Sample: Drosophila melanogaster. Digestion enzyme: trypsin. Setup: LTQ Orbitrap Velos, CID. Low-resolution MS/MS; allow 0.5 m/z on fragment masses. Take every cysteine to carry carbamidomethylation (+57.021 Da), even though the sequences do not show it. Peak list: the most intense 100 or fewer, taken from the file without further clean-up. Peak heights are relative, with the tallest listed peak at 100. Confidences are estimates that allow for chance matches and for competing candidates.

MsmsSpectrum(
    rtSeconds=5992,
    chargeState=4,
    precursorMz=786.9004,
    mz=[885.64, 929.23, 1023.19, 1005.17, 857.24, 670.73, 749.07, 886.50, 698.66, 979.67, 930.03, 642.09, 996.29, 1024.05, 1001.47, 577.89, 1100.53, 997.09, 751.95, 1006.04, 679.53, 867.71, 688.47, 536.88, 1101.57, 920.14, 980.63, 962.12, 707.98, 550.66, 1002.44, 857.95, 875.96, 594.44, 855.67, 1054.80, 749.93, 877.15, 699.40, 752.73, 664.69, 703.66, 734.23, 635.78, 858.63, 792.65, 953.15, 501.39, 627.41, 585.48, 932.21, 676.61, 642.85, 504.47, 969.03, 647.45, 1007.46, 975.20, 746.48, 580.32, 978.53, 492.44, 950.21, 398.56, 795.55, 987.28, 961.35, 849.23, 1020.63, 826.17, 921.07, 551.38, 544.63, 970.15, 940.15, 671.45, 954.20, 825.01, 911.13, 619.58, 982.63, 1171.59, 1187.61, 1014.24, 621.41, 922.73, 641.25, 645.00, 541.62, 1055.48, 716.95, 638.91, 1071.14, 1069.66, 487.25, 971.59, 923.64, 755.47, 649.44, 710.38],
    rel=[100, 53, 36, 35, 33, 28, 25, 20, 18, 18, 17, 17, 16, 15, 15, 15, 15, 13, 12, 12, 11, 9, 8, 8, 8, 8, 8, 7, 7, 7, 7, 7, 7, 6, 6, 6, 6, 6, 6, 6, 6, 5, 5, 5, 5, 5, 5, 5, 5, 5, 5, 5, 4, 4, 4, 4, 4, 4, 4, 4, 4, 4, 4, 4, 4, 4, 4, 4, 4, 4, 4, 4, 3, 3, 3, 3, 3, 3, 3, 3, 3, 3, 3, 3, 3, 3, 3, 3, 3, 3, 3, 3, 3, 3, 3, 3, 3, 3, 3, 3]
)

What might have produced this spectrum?
GFGYGHAPTLVSTSGESTIQFPDGRPLAGPK
Reliability: confident
Lower-ranked matches: -

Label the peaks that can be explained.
[(577.89, "y11 2+"), (642.09, "y12 2+"), (688.47, "b14 2+"), (698.66, "y13 2+"), (749.07, "y14 2+"), (795.55, "y8"), (857.24, "y16 2+"), (885.64, "y17 2+"), (929.23, "y18 2+"), (979.67, "y19 2+"), (996.29, "b20 2+"), (1001.47, "b10"), (1002.44, "b10 M+1"), (1023.19, "y20 2+"), (1100.53, "b11"), (1101.57, "b11 M+1"), (1187.61, "b12")]

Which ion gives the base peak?
The ion observed at m/z 885.64 is y17 2+. It represents the last 17 residues (GESTIQFPDGRPLAGPK), charge 2+.

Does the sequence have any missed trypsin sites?
None were missed.

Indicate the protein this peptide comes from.
Muscle LIM protein Mlp84B (Mlp84B, Q24400), residues 386 to 416.

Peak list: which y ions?
y8, y11, y12, y13, y14, y16, y17, y18, y19 and y20.